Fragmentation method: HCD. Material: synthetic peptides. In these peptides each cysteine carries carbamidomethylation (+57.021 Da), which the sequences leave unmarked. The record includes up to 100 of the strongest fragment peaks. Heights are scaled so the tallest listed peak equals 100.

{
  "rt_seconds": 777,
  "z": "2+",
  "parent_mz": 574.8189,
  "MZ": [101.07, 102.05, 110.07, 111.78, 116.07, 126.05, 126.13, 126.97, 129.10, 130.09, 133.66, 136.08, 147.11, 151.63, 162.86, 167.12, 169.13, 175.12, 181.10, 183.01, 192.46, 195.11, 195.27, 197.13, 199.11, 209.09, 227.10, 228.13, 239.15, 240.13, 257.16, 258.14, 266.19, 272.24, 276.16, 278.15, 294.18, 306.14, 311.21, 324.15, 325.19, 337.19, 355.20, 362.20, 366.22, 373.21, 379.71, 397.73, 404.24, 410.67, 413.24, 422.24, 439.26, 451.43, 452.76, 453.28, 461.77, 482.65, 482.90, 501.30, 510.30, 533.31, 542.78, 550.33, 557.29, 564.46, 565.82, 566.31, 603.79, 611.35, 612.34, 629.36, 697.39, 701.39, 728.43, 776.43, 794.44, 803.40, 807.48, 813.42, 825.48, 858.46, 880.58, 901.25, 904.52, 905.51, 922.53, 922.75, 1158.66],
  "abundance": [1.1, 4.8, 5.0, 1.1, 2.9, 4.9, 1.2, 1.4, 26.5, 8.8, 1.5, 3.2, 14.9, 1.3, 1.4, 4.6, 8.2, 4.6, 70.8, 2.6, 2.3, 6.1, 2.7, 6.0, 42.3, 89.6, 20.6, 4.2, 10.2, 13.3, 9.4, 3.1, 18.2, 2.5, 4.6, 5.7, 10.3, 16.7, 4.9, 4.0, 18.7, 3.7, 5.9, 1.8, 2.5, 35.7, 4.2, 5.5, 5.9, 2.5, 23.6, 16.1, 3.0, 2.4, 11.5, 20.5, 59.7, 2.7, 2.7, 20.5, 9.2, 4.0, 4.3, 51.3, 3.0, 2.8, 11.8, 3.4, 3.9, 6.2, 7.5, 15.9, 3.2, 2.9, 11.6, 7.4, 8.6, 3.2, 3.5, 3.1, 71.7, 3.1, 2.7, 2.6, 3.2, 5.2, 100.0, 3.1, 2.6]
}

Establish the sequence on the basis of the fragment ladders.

The neutral mass calculated from the precursor m/z 574.8189 and charge 2+ is 1147.623 Da.

y series, C-terminal end first, starting from the mass of water plus a proton (19.018):
y1 147.11: +128.09 = K
y2 276.16: +129.05 = E
y3 373.21: +97.05 = P
y4 501.30: +128.09 = K
y5 629.36: +128.06 = Q
y6 728.43: +99.07 = V
y7 825.48: +97.05 = P
y8 922.53: +97.05 = P
Mass difference, last y ion to MH+: 226.10 = perhaps E + P (order unknown)

Stepping through the b ions from the N-terminus, beginning from a proton (1.007):
b2 227.10: +226.09 = perhaps E + P (order unknown)
b3 324.15: +97.05 = P
b(n) 776.43: +452.28 = a gap of unknown composition
Spacing between the final b ion and MH+ minus water: 354.19 = a gap of unknown composition

Partial sequence: <226.09>PPVQKPEK.

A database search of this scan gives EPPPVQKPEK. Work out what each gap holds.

226.09 Da is EP, whose residues add up to 226.095.
Total: 1147.624 Da calculated, 1147.623 Da from the precursor.

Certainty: 99%
Fragment assignments:
ion	m/z
immonium Q	101.07
a1	102.05
y1-H2O	129.10
y1-NH3	130.09
y1	147.11
int(PP-CO)	167.12
int(PV-CO)	169.13
int(PP)	195.11
int(PV)	197.13
a2	199.11
b2-H2O	209.09
b2	227.10
int(VQ)	228.13
int(QK)	257.16
y2-H2O	258.14
y2	276.16
int(PPV)	294.18
b3-H2O	306.14
b3	324.15
int(PVQ)	325.19
y3-H2O	355.20
y3	373.21
b7-H2O(2+)	379.71
y7-H2O(2+)	404.24
y7(2+)	413.24
int(PPVQ)	422.24
y8-H2O(2+)	452.76
y8(2+)	461.77
y4	501.30
y9(2+)	510.30
int(PPVQK)	550.33
precursor-H2O(2+)	565.82
precursor-NH3(2+)	566.31
y5-H2O	611.35
y5-NH3	612.34
y5	629.36
y6	728.43
b7	776.43
y7	825.48
y8-H2O	904.52
y8-NH3	905.51
y8	922.53